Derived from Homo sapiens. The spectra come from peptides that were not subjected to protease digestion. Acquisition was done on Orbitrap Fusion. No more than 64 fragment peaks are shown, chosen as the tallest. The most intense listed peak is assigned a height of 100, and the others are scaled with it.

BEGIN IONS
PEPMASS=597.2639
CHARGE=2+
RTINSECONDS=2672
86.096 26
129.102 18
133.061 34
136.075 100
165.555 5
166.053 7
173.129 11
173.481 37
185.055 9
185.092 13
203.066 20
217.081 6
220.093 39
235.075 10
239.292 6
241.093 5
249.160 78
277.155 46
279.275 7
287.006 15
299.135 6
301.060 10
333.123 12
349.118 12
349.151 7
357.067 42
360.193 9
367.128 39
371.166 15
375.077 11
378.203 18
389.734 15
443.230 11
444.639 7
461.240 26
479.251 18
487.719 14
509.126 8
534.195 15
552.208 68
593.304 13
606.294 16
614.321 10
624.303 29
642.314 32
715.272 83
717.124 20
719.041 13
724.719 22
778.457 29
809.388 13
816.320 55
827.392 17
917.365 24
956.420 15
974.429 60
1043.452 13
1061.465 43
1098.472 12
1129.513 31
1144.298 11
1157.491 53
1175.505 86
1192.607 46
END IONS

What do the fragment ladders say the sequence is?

The uncharged mass of the precursor at m/z 597.2639 (2+) is 1192.513 Da.

Reading from the C-terminal end, the y series starts at water plus a proton (19.018):
y1 133.061: +114.043 = N
y2 220.093: +87.032 = S
y3 367.128: +147.035 = M(+15.99)
y5 552.208: +185.080 = maybe A + N, or G + Q; order not shown
y6 715.272: +163.064 = Y
y7 816.320: +101.048 = T
y8 917.365: +101.045 = T
Going from the last y ion to the whole peptide (MH+): 276.16 = maybe L/I + Y; order not shown

b series from the N-terminal end, starting value H+ (1.007):
b2 277.155: +276.148 = maybe L/I + Y; order not shown
b3 378.203: +101.048 = T
b4 479.251: +101.048 = T
b5 642.314: +163.063 = Y
b7 827.392: +185.078 = maybe A + N, or G + Q; order not shown
b8 974.429: +147.037 = M(+15.99)
b9 1061.465: +87.036 = S
From the end of the b ladder to the whole peptide (MH+, less water): 114.04 = N

Partial sequence: (276.148 Da)TTY(185.078 Da)M[Oxidation]SN.

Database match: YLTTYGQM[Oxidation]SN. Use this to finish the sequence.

276.148 = YL (calculated 276.147)
185.078 = GQ (calculated 185.080)
The peptide's calculated mass is 1192.507 Da.

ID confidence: confident, 99%
Fragment annotation:
133.061  y1
220.093  y2
367.128  y3
552.208  y5
715.272  y6
816.320  y7
917.365  y8
277.155  b2
378.203  b3
479.251  b4
642.314  b5
827.392  b7
974.429  b8
1061.465  b9
203.066  y2-NH3
349.118  y3-H2O
534.195  y5-H2O
360.193  b3-H2O
461.240  b4-H2O
624.303  b5-H2O
809.388  b7-H2O
956.420  b8-H2O
1043.452  b9-H2O
249.160  a2
614.321  a5
235.075  internal M[Oxidation]S
333.123  internal GQM[Oxidation]
349.151  internal YGQ
86.096  imm L/I
136.075  imm Y